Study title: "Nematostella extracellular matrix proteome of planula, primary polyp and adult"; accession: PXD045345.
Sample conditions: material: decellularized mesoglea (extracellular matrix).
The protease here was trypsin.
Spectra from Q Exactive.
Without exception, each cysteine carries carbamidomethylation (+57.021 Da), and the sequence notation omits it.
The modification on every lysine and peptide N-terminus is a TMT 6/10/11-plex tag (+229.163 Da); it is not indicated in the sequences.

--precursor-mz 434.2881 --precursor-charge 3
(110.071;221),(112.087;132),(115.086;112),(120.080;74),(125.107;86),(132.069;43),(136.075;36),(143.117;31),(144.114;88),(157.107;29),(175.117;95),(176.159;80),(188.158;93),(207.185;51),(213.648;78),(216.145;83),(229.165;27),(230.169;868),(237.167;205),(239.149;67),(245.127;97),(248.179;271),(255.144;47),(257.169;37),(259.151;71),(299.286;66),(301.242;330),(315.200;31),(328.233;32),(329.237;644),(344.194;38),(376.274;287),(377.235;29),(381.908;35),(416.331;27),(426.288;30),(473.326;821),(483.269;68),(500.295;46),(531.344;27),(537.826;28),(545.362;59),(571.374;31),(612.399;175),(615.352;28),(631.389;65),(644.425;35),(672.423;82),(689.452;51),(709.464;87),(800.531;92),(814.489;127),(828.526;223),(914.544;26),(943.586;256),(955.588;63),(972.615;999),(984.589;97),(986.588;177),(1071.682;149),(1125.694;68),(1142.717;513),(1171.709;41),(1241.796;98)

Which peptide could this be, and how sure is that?
VPFVRPK (confidence 99%)

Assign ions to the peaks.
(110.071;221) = ?,(112.087;132) = R-NH3 immonium,(115.086;112) = ?,(120.080;74) = F immonium,(125.107;86) = ?,(132.069;43) = ?,(136.075;36) = ?,(143.117;31) = ?,(144.114;88) = ?,(157.107;29) = ?,(175.117;95) = ?,(176.159;80) = ?,(188.158;93) = ?,(207.185;51) = ?,(213.648;78) = ?,(216.145;83) = ?,(229.165;27) = ?,(230.169;868) = whole tag,(237.167;205) = y2++,(239.149;67) = ?,(245.127;97) = internal PF,(248.179;271) = ?,(255.144;47) = ?,(257.169;37) = ?,(259.151;71) = ?,(299.286;66) = ?,(301.242;330) = a1,(315.200;31) = ?,(328.233;32) = ?,(329.237;644) = b1,(344.194;38) = internal PFV,(376.274;287) = y1,(377.235;29) = ?,(381.908;35) = ?,(416.331;27) = ?,(426.288;30) = b2,(473.326;821) = y2,(483.269;68) = ?,(500.295;46) = internal PFVR,(531.344;27) = ?,(537.826;28) = ?,(545.362;59) = a3,(571.374;31) = ?,(612.399;175) = y3-NH3,(615.352;28) = ?,(631.389;65) = ?,(644.425;35) = ?,(672.423;82) = b4,(689.452;51) = ?,(709.464;87) = ?,(800.531;92) = a5,(814.489;127) = ?,(828.526;223) = b5,(914.544;26) = ?,(943.586;256) = ?,(955.588;63) = y6-NH3,(972.615;999) = y6,(984.589;97) = ?,(986.588;177) = ?,(1071.682;149) = ?,(1125.694;68) = ?,(1142.717;513) = ?,(1171.709;41) = ?,(1241.796;98) = ?